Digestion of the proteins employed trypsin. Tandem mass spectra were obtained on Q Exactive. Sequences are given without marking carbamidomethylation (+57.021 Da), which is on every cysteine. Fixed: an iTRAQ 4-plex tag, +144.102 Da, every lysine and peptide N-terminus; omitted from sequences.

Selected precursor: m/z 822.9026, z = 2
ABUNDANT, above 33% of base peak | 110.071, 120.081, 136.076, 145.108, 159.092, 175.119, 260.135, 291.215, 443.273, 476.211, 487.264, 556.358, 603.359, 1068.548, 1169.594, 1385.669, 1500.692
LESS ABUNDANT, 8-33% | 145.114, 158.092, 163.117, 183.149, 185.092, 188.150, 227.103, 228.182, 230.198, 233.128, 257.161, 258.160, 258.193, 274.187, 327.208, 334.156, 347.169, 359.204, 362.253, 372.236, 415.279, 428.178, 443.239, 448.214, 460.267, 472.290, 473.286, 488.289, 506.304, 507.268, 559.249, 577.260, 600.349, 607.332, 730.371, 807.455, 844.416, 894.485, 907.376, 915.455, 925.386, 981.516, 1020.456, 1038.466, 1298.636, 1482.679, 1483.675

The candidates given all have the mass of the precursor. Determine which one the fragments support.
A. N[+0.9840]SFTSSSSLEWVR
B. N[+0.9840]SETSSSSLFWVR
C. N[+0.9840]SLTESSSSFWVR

B
Totals of matched b and y ions: 7 for A, 17 for B and 9 for C.

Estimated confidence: 0.99
Identified fragments: 120.081 = immonium F; 145.108 = tag ion; 158.092 = y1-NH3; 159.092 = immonium W; 175.119 = y1; 257.161 = y2-NH3; 260.135 = b1; 274.187 = y2; 334.156 = internal FW; 347.169 = b2; 443.239 = y3-NH3; 448.214 = a3; 460.267 = y3; 476.211 = b3; 559.249 = b4-H2O; 577.260 = b4; 607.332 = y4; 807.455 = y6; 894.485 = y7; 907.376 = b8-H2O; 925.386 = b8; 981.516 = y8; 1020.456 = b9-H2O; 1038.466 = b9; 1068.548 = y9; 1169.594 = y10; 1298.636 = y11; 1385.669 = y12